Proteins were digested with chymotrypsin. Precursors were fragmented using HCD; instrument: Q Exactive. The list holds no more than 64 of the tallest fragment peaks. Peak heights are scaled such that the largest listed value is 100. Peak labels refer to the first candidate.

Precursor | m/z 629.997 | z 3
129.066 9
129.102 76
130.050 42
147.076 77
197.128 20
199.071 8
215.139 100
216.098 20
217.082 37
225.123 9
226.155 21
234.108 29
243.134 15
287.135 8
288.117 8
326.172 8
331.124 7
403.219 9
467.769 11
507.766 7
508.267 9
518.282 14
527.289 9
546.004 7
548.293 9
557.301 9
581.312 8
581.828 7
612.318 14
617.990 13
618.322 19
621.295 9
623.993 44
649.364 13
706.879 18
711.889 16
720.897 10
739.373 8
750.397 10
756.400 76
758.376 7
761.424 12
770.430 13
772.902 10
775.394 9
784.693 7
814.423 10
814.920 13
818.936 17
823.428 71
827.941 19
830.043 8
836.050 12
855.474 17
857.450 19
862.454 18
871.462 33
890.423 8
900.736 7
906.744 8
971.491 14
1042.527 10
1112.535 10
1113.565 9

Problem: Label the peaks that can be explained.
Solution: y1 +Q at 147.076 | y2 +S at 234.108 | y7 at 775.394 | y8 +D at 890.423 | y13(2+) at 772.902 | y14(2+) +T at 823.428 | b2 +EI at 243.134 | b9(2+) at 557.301 | b12(2+) +QKA at 720.897 | b13(2+) +V at 770.430 | b14(2+) +D at 827.941 | b15(2+) +S at 871.462 | y1-H2O at 129.066 | y1-NH3 at 130.050 | y2-H2O at 216.098 | y2-NH3 at 217.082 | y3-H2O at 331.124 | y14-H2O(2+) at 814.423 | y14-NH3(2+) at 814.920 | b2-H2O at 225.123 | b3-H2O at 326.172 | b6-H2O at 739.373 | b9-H2O(2+) at 548.293 | b10-H2O(2+) at 612.318 | b12-H2O(2+) at 711.889 | b13-H2O(2+) at 761.424 | b14-H2O(2+) at 818.936 | b15-H2O(2+) at 862.454 | a2 at 215.139 | prec-H2O(3+) at 623.993

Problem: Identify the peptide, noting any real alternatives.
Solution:
* EITEQRKIDQKAVDSQ - 99%